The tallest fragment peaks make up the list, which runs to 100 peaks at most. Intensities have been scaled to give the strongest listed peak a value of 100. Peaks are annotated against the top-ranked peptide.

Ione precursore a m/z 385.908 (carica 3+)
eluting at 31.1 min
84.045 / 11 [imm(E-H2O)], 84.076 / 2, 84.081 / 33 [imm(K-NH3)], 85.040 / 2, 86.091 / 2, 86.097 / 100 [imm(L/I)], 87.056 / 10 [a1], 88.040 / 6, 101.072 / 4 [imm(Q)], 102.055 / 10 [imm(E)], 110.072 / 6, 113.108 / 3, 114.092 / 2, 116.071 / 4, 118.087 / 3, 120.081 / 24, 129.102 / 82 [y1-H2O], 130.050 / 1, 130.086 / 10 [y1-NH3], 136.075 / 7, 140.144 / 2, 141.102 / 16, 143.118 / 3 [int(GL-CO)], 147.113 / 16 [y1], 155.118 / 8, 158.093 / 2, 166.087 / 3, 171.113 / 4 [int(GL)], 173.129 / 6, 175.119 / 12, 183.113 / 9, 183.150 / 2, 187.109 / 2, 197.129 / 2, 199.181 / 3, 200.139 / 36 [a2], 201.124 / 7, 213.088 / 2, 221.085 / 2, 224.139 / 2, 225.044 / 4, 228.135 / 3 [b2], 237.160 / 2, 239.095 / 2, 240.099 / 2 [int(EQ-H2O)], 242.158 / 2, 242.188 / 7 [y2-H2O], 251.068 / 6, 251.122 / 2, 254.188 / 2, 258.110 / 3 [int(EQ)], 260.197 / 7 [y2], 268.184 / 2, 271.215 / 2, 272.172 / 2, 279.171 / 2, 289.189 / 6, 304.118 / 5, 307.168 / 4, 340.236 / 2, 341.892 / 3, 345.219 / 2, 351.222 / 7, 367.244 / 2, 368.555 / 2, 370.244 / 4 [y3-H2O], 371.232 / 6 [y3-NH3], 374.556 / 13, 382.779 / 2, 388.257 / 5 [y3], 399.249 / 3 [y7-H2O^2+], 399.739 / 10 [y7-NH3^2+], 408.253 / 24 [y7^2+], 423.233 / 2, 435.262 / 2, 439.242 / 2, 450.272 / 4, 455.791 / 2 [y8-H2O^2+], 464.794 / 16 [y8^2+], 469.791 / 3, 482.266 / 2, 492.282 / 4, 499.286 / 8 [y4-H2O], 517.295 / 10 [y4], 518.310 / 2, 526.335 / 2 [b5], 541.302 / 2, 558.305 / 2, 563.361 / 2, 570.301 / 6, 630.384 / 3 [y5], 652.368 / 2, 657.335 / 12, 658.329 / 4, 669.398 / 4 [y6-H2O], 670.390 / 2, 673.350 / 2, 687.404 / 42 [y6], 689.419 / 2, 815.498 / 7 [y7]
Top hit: NILKGLEQLK 0.99
Elemental formula: C52H94N14O15
Calculated mass: 1154.7023 Da
Backbone bonds with an ion: 8 of 9
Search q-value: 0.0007
Observed mass: 1154.702 Da

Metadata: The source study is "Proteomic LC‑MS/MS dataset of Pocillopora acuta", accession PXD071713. The specimen is from Pocillopora acuta. Conditions of this sample: material: whole larvae (pool of 10); time: planula larva. The sample was digested using trypsin. Instrument: Q Exactive HF; fragmentation: HCD.